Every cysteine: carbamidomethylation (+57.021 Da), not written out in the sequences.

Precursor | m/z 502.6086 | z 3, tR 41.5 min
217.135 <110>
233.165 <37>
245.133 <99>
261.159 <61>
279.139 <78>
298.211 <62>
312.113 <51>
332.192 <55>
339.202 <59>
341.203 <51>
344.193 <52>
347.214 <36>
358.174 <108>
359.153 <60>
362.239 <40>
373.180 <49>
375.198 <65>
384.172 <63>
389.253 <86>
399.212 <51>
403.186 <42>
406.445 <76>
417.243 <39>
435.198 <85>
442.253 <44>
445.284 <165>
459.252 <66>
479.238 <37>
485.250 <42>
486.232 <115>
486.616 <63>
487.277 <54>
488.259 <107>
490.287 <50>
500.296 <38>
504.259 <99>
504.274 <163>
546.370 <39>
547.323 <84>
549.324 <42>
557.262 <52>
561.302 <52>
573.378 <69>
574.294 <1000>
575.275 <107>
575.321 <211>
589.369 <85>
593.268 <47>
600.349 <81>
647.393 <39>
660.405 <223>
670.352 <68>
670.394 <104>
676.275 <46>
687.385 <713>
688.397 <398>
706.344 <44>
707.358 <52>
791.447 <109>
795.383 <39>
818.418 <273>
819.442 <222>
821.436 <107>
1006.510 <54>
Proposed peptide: DKFLAIMLAQAER
Certainty: very high
Mods: none | Share of listed intensity explained: 66% | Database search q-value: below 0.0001 | Protein match: histidine kinase (phoR, A0A0H3C6G0) | Position in protein: 239-251 | Precursor neutral mass: 1504.804 Da
What each peak is: internal IM-CO = 217.135 | internal FL-CO = 233.165 | internal IM = 245.133 | internal FL = 261.159 | y(5)-NH3++ = 279.139 | internal LAI = 298.211 | y(6)++ = 344.193 | y(3)-NH3 = 358.174 | y(3) = 375.198 | internal KFL = 389.253 | internal FLAI = 445.284 | y(4)-H2O = 485.250 | y(4)-NH3 = 486.232 | a(5) = 547.323 | y(5)-NH3 = 557.262 | y(5) = 574.294 | b(5) = 575.321 | a(6) = 660.405 | y(6)-NH3 = 670.352 | b(6)-H2O = 670.394 | y(6) = 687.385 | b(6) = 688.397 | a(7) = 791.447 | y(7) = 818.418 | b(7) = 819.442

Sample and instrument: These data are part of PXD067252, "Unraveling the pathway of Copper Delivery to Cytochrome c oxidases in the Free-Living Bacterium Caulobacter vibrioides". The analysed material came from Caulobacter vibrioides NA1000. The study examines how Caulobacter vibrioides delivers copper to its aa3-type and cbb3-type cytochrome c oxidases, including the roles of the FixI ATPase, the PccA chaperone, CtaG and the outer membrane receptor TccA. Label-free proteomics compared whole-cell proteomes of wild type and Cu-trafficking or oxidase mutants, and of cells grown aerobically or microaerobically in PYE medium. Digestion was done with trypsin. Spectra were acquired on timsTOF Pro.